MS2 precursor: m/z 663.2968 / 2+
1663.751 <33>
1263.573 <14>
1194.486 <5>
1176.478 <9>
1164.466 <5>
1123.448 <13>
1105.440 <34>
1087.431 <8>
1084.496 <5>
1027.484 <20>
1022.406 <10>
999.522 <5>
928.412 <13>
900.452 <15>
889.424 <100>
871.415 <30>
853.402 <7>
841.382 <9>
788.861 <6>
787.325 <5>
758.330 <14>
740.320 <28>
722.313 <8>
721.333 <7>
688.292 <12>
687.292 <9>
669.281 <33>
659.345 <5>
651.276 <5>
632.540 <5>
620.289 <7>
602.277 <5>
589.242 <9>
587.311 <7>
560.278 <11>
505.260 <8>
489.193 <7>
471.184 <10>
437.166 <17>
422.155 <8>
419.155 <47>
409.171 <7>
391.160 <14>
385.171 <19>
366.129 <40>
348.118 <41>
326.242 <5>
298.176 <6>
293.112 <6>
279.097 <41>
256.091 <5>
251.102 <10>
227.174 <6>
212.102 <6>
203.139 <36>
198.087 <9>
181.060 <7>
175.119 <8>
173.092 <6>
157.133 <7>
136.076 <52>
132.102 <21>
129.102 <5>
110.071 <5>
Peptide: YDSAPATDGSGTAL (prob. 0.99)
Molecular formula: C55H84N14O24
Theoretical neutral mass: 1324.5783 Da
Precursor error: +0.6 ppm
Bonds covered: 9 of 13
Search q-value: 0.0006
Source protein: Streptavidin (P22629)
Measured neutral mass: 1324.579 Da
Order not fixed by the main ion series: Y1-D2, P5-A6, G9-G11
Labelled peaks: [(889.424, "y10"), (136.076, "immonium Y"), (419.155, "b4-H2O"), (279.097, "b2"), (348.118, "b3-H2O"), (366.129, "b3"), (203.139, "y2"), (1105.440, "b12-H2O"), (871.415, "y10-H2O"), (132.102, "y1"), (385.171, "PATD internal"), (437.166, "b4"), (1123.448, "b12"), (688.292, "b7-H2O"), (251.102, "a2"), (1022.406, "b11"), (1176.478, "b13-H2O"), (505.260, "y6"), (620.289, "y7"), (409.171, "a4"), (721.333, "y8"), (173.092, "AT internal"), (602.277, "y7-H2O"), (1194.486, "b13")]

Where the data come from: Sample species: Mus musculus. Recorded for this sample: material: CD4+ effector T cells; extract: Strep-Tactin affinity purification of PD-1 complexes. The proteins had been digested by trypsin. The data come from Orbitrap Fusion Lumos. Where isotope peaks gave a fragment's charge, it was converted to its singly charged m/z.